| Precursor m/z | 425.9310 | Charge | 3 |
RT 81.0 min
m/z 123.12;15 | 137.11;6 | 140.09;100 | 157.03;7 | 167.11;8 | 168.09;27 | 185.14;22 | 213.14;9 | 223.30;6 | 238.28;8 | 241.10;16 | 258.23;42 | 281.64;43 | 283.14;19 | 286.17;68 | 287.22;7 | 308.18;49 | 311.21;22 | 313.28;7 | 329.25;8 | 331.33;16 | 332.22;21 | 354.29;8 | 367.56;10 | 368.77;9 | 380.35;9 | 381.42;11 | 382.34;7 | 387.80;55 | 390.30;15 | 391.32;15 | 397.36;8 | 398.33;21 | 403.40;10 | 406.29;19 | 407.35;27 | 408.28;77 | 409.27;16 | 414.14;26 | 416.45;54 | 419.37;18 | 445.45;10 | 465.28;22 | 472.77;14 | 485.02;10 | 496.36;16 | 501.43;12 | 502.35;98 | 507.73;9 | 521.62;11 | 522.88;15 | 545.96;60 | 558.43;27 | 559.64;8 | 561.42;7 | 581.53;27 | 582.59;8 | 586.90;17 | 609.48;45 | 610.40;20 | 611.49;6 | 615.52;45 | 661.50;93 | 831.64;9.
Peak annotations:
332.22 y4
445.45 y5 +I
502.35 y6 +G
615.52 y7 +I
308.18 y7^2
406.29 y9^2 +PV
465.28 b4
281.64 b5^2 +P
661.50 b6 +V
331.33 b6^2
387.80 b7^2 +I
831.64 b8 +G
416.45 b8^2
472.77 b9^2 +I
501.43 b10^2 +G
258.23 y3-NH3
407.35 b8-H2O^2
Ranking: {"HLTIPVIGIGAGK": "99%"}
Mods: none
Molecular formula: C59H102N16O15
Share of listed intensity explained: 41%
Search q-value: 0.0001
Observed mass: 1274.771 Da
Stretches of unproven order: H1-I4, A11-K13

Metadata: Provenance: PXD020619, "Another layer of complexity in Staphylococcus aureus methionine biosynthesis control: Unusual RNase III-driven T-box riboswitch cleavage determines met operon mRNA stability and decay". The sample was sourced from Staphylococcus aureus subsp. aureus str. Newman. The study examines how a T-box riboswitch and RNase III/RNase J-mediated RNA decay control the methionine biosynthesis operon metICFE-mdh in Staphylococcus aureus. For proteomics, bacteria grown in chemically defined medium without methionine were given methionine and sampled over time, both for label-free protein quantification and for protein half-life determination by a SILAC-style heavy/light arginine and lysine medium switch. Digestion: trypsin. Ion dissociation was performed by CID. Fragment m/z values are accurate only to about 0.5.